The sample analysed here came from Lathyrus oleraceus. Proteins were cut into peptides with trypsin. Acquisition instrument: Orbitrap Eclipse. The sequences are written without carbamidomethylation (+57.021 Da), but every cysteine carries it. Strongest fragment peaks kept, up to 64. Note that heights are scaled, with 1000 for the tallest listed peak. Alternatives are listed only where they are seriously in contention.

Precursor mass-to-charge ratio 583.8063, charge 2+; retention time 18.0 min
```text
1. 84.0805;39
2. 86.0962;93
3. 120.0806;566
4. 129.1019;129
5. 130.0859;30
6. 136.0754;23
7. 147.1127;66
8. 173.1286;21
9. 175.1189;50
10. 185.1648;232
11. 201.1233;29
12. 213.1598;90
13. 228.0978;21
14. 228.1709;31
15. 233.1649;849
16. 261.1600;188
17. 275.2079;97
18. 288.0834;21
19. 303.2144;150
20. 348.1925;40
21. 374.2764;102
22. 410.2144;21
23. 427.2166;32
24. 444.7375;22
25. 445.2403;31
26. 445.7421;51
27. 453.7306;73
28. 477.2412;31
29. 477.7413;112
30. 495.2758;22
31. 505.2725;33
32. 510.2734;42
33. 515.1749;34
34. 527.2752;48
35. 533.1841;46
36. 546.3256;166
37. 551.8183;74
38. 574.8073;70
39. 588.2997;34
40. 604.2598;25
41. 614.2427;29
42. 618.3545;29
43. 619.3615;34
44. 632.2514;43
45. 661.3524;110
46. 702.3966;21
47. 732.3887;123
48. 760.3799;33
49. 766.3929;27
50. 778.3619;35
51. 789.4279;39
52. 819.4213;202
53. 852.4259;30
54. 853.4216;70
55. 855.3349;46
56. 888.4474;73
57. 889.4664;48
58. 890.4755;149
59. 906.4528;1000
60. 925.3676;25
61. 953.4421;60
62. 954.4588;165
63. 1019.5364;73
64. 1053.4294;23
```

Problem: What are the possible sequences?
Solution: FLSSADGDVKK [near certain, 99%]

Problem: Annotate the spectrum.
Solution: y1 147.1127, y2 275.2079, y3 374.2764, y5 546.3256, y6 661.3524, y7 732.3887, y8 819.4213, y8(2+) 410.2144, y9 906.4528, y9(2+) 453.7306, y10 1019.5364, y10(2+) 510.2734, b2 261.1600, b3 348.1925, y1-18 129.1019, y1-17 130.0859, y9-18 888.4474, a2 233.1649, precursor-18(2+) 574.8073, LS-28 internal 173.1286, LS internal 201.1233, VK internal 228.1709, DGD internal 288.0834, immonium K-17 84.0805, immonium L/I 86.0962, immonium F 120.0806

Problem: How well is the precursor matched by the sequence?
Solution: The deviation from the calculated m/z of 583.8062 is +0.1 ppm.

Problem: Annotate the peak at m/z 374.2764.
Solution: m/z 374.2764 is assigned as y3, that is, the last 3 residues (VKK), charge 1+.

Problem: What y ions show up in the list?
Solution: y1, y2, y3, y5, y6, y7, y8, y9 and y10.